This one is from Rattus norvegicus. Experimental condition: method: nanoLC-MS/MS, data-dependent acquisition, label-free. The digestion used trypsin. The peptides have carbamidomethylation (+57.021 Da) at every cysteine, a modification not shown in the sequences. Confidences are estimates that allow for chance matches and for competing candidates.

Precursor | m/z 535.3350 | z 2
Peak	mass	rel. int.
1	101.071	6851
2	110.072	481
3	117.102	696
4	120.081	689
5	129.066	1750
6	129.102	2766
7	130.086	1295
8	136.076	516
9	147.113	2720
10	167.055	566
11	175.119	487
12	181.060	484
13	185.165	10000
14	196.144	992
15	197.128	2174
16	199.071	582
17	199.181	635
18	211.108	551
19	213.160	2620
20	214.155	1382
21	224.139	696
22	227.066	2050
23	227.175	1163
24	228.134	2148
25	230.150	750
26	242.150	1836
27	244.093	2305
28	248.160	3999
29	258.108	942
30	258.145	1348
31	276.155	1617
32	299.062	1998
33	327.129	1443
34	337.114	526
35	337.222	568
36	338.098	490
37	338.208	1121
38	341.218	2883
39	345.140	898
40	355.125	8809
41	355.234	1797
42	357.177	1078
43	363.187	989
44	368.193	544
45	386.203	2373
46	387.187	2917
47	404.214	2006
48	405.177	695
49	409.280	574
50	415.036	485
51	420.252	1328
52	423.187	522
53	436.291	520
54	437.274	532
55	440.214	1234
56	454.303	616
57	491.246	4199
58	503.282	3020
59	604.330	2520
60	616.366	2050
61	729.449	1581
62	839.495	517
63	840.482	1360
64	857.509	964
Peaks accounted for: y1 = 147.11, y2 = 276.16, y3 = 404.21, y4 = 503.28, y5 = 616.37, y6 = 729.45, y7 = 857.51, b2 = 213.16, b3 = 341.22, b4 = 454.30, y1-H2O = 129.10, y1-NH3 = 130.09, y2-H2O = 258.15, y3-H2O = 386.20, y3-NH3 = 387.19, y7-H2O = 839.50, y7-NH3 = 840.48, y7-H2O^2 = 420.25, b4-H2O = 436.29, b4-NH3 = 437.27, a2 = 185.17, int QLL = 355.23, int VQE = 357.18, immonium Q = 101.07
Candidate sequences:
1. IVQLLVQEK - 99%
Modifications: none
Formula: C49H88N12O14
Monoisotopic mass: 1068.6543 Da
Precursor error: +1.1 ppm
Intensity explained: 50%
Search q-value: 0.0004
Source protein: 3 beta-hydroxysteroid dehydrogenase/Delta 5-->4-isomerase type 4 (Hsd3b6, Q62878)
Protein's organism: Rattus norvegicus
Measured neutral mass: 1068.655 Da
Residues whose order the peaks leave open: I1-V2